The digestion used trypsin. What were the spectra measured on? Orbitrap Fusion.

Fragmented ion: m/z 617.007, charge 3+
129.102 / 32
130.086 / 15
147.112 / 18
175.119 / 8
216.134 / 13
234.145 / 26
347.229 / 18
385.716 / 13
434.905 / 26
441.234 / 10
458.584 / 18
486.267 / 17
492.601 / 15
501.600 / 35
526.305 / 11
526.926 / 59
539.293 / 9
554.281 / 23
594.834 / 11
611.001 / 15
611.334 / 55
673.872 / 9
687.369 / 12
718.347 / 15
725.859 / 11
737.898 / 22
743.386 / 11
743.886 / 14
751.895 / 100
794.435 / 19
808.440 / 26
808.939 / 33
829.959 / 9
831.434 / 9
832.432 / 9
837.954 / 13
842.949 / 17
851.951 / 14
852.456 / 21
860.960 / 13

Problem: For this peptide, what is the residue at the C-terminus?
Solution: Lysine (K)

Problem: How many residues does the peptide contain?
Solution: The peptide is 16 residues long.

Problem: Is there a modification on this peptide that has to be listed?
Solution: No reportable modification.

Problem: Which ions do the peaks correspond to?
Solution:
129.102 → y1-H2O
130.086 → y1-NH3
147.112 → y1
216.134 → y2-H2O
234.145 → y2
347.229 → y3
385.716 → b6²⁺
486.267 → b4
526.305 → b9²⁺
594.834 → b10²⁺
611.001 → precursor-H2O³⁺
611.334 → precursor-NH3³⁺
687.369 → b12²⁺
737.898 → y13-H2O²⁺
743.386 → b13-NH3²⁺
743.886 → b13-NH3²⁺ isotope
751.895 → b13²⁺
808.440 → b14²⁺
808.939 → b14²⁺ isotope
837.954 → y15-H2O²⁺
842.949 → b15-H2O²⁺
851.951 → b15²⁺
852.456 → b15²⁺ isotope

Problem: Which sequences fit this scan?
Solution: RLSEQRPALHNAELSK
Confidence: 99%
Other possibilities: none close

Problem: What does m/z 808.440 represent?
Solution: Ion b14²⁺ is the peak at m/z 808.440: the first 14 residues (RLSEQRPALHNAEL), charge 2+.